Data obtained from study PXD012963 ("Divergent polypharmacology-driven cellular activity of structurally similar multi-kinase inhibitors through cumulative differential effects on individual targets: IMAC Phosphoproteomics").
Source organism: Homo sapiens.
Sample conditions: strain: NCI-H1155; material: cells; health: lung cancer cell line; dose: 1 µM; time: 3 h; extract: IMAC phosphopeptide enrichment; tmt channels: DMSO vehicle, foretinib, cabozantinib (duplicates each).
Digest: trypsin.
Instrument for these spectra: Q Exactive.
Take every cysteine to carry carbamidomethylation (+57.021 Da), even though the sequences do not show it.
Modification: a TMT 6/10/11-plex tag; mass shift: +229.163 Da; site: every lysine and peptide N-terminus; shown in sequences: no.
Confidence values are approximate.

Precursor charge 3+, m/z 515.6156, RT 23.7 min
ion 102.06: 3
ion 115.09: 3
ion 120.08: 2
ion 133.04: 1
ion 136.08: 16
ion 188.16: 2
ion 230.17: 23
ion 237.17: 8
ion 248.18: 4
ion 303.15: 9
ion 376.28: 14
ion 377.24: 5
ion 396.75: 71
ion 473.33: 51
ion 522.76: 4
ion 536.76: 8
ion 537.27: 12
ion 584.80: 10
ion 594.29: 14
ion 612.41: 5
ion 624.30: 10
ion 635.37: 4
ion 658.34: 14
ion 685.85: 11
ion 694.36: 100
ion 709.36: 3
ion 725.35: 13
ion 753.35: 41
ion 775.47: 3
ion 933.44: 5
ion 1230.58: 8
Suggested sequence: FCSEYRPK, probability 99%
PTMs: only the fixed ones; Molecular formula: C64[13C]8H111N15[15N]2O18S; Precursor mass error: +1.7 ppm; Share of listed intensity explained: 62%; Order taken from the database: Y5-R6
Fragment annotation:
immonium E	102.06
immonium F	120.08
immonium C(cam)	133.04
immonium Y	136.08
intact tag	230.17
y2++	237.17
y1	376.28
b1	377.24
y4++	396.75
y2	473.33
b6++	536.76
b2	537.27
y7++	584.80
y3-NH3	612.41
b3	624.30
a4	725.35
b4	753.35
y4-NH3	775.47